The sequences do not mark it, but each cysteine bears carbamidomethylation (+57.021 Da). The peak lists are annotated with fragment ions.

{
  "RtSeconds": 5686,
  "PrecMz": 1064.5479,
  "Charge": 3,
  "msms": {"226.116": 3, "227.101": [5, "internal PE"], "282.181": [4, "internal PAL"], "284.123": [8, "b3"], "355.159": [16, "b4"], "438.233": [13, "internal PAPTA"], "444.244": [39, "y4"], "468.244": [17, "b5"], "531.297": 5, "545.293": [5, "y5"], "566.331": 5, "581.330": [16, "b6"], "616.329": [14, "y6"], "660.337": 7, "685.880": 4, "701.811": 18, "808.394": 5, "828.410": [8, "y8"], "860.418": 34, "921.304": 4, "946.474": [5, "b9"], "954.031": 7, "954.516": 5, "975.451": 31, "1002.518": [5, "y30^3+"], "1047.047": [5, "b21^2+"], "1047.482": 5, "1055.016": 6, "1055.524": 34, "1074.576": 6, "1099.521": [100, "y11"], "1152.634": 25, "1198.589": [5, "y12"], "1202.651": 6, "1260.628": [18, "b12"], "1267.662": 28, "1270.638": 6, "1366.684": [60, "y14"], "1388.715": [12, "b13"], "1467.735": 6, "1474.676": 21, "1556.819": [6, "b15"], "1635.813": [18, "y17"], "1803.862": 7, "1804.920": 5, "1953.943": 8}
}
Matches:
1. ADPALLNNHSNLKPAPTAPAVPSSPDATPEAK 0.90
Precursor mass error: -1.2 ppm; Bonds covered: 16 of 31; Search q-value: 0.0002; Protein match: BM88 antigen (EGK_05829, A0A8J8Y4J7); Precursor neutral mass: 3190.622 Da

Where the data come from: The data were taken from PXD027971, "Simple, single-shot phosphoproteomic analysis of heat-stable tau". Organisms in this study: Macaca mulatta and Rattus norvegicus. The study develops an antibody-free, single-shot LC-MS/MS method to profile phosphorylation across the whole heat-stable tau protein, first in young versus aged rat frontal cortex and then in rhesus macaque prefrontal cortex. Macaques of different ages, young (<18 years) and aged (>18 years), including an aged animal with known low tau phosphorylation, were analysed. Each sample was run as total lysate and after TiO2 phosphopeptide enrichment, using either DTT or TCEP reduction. The sample: material: dorsolateral prefrontal cortex; time: 19.5 years of age; age group: aged, low tau phosphorylation; extract: heat-stable fraction, total lysate (unenriched). Proteolytic enzyme: trypsin. Run on Q Exactive.